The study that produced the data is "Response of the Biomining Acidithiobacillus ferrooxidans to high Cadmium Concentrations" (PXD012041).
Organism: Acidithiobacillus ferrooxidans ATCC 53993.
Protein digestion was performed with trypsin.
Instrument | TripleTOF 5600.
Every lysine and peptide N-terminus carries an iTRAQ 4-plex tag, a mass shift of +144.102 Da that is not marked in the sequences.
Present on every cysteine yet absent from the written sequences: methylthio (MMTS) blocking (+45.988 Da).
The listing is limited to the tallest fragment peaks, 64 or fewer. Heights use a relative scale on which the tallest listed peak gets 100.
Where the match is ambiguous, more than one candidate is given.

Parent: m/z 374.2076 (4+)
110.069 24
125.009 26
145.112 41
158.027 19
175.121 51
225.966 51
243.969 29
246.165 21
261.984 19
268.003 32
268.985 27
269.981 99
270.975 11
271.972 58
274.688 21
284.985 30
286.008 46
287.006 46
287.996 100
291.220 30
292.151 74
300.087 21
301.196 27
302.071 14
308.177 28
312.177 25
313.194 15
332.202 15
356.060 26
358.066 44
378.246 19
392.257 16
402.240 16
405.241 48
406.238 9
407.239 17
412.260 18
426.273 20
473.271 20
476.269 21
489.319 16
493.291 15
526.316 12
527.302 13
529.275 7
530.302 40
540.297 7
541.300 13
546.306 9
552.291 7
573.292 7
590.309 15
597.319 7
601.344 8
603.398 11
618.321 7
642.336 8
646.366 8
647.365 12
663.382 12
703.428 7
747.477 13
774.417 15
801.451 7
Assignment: M[Oxidation]IANLQDTKR (confidence 90%)
Elemental formula: C57[13C]6H112N18[15N]2O19S; Monoisotopic mass: 1492.8275 Da; Precursor error: -17.5 ppm; Backbone bonds with an ion: 6 of 9; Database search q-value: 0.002; Protein: PspA/IM30 family protein (DN052_15695, A0A2W1KBP1); Measured neutral mass: 1492.801 Da; Order not fixed by the main ion series: I2-A3, L5-Q6, T8-K9
Fragment annotation: 175.121 -> y1+, 274.688 -> y3++, 663.382 -> y4+, 332.202 -> y4++, 292.151 -> b1+, 476.269 -> b3+, 590.309 -> b4+, 646.366 -> y4-NH3+, 774.417 -> y5-NH3+, 526.316 -> b4-CH4SO+, 573.292 -> b4-NH3+